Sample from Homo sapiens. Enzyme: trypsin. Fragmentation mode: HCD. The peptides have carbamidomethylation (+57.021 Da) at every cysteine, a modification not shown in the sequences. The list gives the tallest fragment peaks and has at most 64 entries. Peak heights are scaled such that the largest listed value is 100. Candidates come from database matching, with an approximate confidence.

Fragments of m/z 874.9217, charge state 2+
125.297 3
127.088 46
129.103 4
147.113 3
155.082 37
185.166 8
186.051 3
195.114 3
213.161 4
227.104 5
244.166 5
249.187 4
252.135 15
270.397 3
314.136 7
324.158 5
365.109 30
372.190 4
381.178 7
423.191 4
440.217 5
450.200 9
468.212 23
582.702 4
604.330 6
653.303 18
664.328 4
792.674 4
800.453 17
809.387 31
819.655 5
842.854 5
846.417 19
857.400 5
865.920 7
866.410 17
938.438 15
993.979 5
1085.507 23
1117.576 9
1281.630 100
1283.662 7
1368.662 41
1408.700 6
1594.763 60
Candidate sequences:
#1 GPPQ[+0.9840]SPVFEGVYNNSR 0.99
Mods: deamidation on Q4 | Chemical formula: C77H113N21O26 | Calculated mass: 1747.8166 Da | Mass error: +7.0 ppm | Explained intensity: 77% | Backbone bonds with an ion: 9 of 15 | From protein: Ataxin-2-like protein (ATXN2L, Q8WWM7) | Position in protein: 107-122 | Organism: Homo sapiens | Observed mass: 1747.829 Da | Order taken from the database: P6-V7, G10-V11, Y12-R16
Explained peaks: 653.30 y5, 809.39 y7 +GV, 938.44 y8 +E, 1085.51 y9 +F, 1281.63 y11 +PV, 1368.66 y12 +S, 1594.76 y14 +PQ[+0.9840], 846.42 y15(2+) +P, 155.08 b2 +GP, 252.14 b3 +P, 381.18 b4 +Q[+0.9840], 468.21 b5 +S, 664.33 b7 +PV, 450.20 b5-18, 127.09 a2, 440.22 a5, 865.92 parent-18(2+), 866.41 parent-17(2+), 195.11 int(PP), 227.10 int(PQ[+0.9840]), 314.14 int(PQ[+0.9840]S), 324.16 int(PPQ[+0.9840])